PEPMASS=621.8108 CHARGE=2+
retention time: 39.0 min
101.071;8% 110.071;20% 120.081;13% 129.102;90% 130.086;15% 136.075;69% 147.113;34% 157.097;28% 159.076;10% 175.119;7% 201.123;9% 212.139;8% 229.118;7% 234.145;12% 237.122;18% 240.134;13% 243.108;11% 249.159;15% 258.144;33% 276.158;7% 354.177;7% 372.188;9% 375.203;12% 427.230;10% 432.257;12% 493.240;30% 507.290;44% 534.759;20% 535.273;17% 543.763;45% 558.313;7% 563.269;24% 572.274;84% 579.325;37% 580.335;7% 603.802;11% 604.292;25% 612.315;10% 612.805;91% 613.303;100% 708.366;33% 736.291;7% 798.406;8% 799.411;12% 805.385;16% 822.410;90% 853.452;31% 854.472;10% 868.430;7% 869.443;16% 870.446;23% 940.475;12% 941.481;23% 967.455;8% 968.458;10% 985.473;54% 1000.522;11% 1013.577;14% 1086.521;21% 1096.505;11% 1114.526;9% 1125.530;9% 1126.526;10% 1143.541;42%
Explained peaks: y1 +K 147.113, y2 +E 276.158, y3 +R 432.257, y4 +F 579.325, y5 +E 708.366, y6 +N 822.410, y7 +Y 985.473, y7^2 493.240, y8 +T 1086.521, y8^2 543.763, y9 +G 1143.541, y9^2 572.274, b2 +VG 157.097, b3 +T 258.144, b8 967.455, b9 +E 1096.505, y1-NH3 130.086, y6-NH3 805.385, y8-H2O^2 534.759, y9-H2O 1125.530, y9-H2O^2 563.269, b3-H2O 240.134, a2 129.102, p-H2O^2 612.805, internal GT 159.076, imm. F 120.081, imm. Y 136.075, p-H2O^2 iso1 613.303, b8 iso1 968.458, y9-H2O iso1 1126.526
Candidate sequences:
1. VGTYNEFREK, 99%
Modifications: none
Molecular formula: C55H83N15O18
Calculated mass: 1241.6041 Da
Bond coverage: 9 of 9
Precursor neutral mass: 1241.607 Da
Residues whose order the peaks leave open: none

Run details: Proteins were digested with trypsin. Recorded with HCD fragmentation (instrument: Orbitrap Exploris 480).